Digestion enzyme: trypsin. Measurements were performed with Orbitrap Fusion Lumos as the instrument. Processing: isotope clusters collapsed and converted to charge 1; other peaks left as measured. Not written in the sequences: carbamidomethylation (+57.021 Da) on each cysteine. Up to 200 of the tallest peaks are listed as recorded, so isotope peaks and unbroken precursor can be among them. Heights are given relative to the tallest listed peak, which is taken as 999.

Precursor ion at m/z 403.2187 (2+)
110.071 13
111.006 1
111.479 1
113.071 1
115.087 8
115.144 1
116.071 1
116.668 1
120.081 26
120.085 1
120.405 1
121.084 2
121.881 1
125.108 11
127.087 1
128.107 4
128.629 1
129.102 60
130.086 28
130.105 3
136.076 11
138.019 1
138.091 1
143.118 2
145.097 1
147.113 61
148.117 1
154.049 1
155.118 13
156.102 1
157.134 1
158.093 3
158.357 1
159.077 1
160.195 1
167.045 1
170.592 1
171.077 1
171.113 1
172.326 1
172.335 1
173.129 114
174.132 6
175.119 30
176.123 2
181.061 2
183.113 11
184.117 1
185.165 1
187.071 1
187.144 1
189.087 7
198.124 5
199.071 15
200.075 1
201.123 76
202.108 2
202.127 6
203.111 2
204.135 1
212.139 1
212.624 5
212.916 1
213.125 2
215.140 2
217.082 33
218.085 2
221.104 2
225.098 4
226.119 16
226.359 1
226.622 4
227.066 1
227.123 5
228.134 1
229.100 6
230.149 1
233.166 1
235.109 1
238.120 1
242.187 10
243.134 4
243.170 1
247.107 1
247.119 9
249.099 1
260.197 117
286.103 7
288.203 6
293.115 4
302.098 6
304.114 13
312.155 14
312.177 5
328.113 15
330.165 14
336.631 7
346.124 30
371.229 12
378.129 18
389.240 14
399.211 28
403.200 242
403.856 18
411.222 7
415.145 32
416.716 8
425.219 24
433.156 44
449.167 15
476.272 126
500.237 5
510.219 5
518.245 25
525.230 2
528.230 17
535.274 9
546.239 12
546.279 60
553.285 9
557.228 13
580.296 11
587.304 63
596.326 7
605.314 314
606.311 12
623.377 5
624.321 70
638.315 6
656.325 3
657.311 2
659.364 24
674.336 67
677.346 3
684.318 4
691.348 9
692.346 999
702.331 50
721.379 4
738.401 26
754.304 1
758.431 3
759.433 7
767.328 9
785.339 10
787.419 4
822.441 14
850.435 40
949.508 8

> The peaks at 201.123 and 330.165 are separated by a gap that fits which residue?
A difference of 129.042 is observed; it matches glutamate (E), residue mass 129.043.

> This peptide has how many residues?
Its length is 7 residues.

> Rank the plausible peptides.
{"LSESELK": "almost certain, 99%"}

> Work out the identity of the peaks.
147.113 = y1+, 260.197 = y2+, 389.240 = y3+, 476.272 = y4+, 605.314 = y5+, 692.346 = y6+, 201.123 = b2+, 330.165 = b3+, 546.239 = b5+, 129.102 = y1-H2O+, 130.086 = y1-NH3+, 242.187 = y2-H2O+, 243.170 = y2-NH3+, 371.229 = y3-H2O+, 587.304 = y5-H2O+, 674.336 = y6-H2O+, 183.113 = b2-H2O+, 312.155 = b3-H2O+, 528.230 = b5-H2O+, 173.129 = a2+, 518.245 = a5+, 189.087 = internal SE-CO, 199.071 = internal SE-H2O, 215.140 = internal EL-CO, 217.082 = internal SE, 243.134 = internal EL, 286.103 = internal SES-H2O, 304.114 = internal SES, 328.113 = internal ESE-H2O, 346.124 = internal ESE, 433.156 = internal SESE, 130.105 = y1-H2O+ M+1, 148.117 = y1+ M+1, 174.132 = a2+ M+1, 184.117 = b2-H2O+ M+1, 200.075 = internal SE-H2O M+1, 202.127 = b2+ M+1, 218.085 = internal SE M+1

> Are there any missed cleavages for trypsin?
The peptide contains none.

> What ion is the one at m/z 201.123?
m/z: 201.123 | Ion: b2+ | Description: the first 2 residues (LS), charge 1+

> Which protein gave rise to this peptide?
Tropomodulin-3 (Tmod3, Q9JHJ0), residues 24 to 30.

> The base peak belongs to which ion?
Identity of m/z 692.346: y6+ - the last 6 residues (SESELK), charge 1+.